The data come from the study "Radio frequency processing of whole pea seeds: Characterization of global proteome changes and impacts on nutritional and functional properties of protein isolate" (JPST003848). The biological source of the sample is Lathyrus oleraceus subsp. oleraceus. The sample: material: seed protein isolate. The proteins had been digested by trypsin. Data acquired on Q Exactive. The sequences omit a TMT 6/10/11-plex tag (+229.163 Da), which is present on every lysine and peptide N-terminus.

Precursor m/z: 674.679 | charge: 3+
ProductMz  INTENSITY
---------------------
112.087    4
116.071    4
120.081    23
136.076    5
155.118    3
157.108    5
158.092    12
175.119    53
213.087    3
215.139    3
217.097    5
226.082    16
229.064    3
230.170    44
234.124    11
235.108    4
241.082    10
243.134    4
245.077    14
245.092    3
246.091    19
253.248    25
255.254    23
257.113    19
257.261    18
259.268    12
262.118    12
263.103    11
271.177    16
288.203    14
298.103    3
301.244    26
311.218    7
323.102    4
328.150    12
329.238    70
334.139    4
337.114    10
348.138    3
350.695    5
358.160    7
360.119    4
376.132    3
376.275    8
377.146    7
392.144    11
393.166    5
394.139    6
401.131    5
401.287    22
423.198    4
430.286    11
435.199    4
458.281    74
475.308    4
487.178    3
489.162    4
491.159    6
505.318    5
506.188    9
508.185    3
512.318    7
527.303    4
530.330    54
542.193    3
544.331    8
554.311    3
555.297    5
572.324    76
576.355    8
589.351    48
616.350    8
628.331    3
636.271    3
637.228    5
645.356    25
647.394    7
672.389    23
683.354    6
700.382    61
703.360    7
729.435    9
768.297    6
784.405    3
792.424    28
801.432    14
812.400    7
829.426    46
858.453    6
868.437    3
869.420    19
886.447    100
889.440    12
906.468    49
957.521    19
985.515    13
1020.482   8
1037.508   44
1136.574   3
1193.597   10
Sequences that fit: {"VENQEGVMNFDEILR": 0.99}
PTMs: only the fixed ones; Elemental formula: C84[13C]4H141N22[15N]O29S; Monoisotopic mass: 2021.0091 Da; Matched intensity: 76%; Cleavages seen: 14 of 14; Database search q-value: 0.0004; Measured neutral mass: 2021.015 Da; Order not shown by the fragments: none
Ions assigned:
b6	886.447
b3	572.324
b2	458.281
b1	329.238
b4	700.382
y4	530.330
y1	175.119
y7	906.468
b5	829.426
y8	1037.508
cleaved tag	230.170
y6	792.424
a1	301.244
y5	645.356
a4	672.389
imm(F)	120.081
y3	401.287
a7	957.521
b6-NH3	869.420
MN internal	246.091
y2-NH3	271.177
y2	288.203
DE internal	245.077
a5	801.432
b7	985.515
NF internal	262.118
y7-NH3	889.440
y1-NH3	158.092
a2	430.286
NF-CO internal	234.124
FDE internal	392.144
FD internal	263.103
y10	1193.597
NFDE internal	506.188
y8-NH3	1020.482
a3	544.331
NFD internal	377.146
b5-NH3	812.400
y4-H2O	512.318
DEI internal	358.160
a6	858.453
b4-NH3	683.354
b3-NH3	555.297
y1-H2O	157.108
imm(R-NH3)	112.087
EI internal	243.134
FD-CO internal	235.108
y5-NH3	628.331
EI-CO internal	215.139
b6-H2O	868.437
MNFD internal	508.185
y9	1136.574
b3-H2O	554.311